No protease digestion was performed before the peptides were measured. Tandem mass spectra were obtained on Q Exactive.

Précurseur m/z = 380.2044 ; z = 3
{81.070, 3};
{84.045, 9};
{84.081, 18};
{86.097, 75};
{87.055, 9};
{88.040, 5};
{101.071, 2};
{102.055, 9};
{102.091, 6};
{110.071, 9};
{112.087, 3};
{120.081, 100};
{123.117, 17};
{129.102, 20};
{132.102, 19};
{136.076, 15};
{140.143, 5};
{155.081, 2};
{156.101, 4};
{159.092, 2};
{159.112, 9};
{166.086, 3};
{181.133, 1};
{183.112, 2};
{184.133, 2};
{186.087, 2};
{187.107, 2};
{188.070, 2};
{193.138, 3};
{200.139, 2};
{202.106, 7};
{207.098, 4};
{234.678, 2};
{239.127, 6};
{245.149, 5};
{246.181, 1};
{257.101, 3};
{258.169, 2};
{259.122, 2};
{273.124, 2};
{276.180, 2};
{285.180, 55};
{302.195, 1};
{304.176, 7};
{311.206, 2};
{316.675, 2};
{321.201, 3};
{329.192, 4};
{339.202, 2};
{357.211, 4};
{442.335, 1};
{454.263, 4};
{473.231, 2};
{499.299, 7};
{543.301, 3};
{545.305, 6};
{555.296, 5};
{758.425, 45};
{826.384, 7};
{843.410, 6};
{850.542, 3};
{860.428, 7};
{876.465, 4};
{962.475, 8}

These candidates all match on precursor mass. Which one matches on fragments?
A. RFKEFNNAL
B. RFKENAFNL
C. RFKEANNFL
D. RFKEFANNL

C; RFKEANNFL. b and y ions matched: 2 for A, 2 for B, 4 for C and 2 for D.

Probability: 90%
Annotated peaks: 84.045 immonium E-18, 84.081 immonium K-17, 86.097 immonium L/I, 87.055 immonium N, 102.055 immonium E, 112.087 immonium R-17, 120.081 immonium F, 132.102 y1, 276.180 a2, 304.176 b2, 316.675 b5^2+, 543.301 b4-18, 843.410 b7-17, 860.428 b7